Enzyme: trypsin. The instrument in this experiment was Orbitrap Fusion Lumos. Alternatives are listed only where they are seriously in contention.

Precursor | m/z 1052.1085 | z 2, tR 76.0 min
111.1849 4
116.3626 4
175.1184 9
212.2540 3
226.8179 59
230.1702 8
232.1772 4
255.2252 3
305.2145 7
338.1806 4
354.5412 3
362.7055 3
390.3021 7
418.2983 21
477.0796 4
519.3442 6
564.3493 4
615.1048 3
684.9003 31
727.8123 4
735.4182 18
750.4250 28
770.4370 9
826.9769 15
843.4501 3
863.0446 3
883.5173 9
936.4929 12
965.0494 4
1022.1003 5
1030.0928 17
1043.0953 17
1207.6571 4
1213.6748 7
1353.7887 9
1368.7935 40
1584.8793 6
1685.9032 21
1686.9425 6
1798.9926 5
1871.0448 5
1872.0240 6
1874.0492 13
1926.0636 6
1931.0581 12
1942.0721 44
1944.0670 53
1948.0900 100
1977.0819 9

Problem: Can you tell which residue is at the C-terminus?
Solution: Arginine (R)

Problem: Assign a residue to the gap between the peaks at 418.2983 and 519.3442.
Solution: The spacing comes out at 101.0459. That corresponds to threonine (T), residue mass 101.0477.

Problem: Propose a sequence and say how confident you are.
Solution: (tmtpro)-LTTDK(tmtpro)GEWLLYR (confidence 99%)

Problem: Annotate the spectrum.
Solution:
175.1184	y1
305.2145	intact tag
338.1806	y2
390.3021	a1
418.2983	b1
519.3442	b2
564.3493	y4
684.9003	y8++
735.4182	b4
750.4250	y5
770.4370	b8++
826.9769	b9++
883.5173	b10++
936.4929	y7
965.0494	b11++
1043.0953	precursor-H2O++
1353.7887	b7
1368.7935	y8
1584.8793	y10
1685.9032	y11

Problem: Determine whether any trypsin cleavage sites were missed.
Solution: 1 in total, after K5.

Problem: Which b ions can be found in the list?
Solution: b1, b2, b4, b7, b8, b9, b10 and b11.

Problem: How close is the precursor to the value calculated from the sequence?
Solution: The computed m/z is 1052.1083; the error is therefore +0.2 ppm.

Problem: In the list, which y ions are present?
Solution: y1, y2, y4, y5, y7, y8, y10 and y11.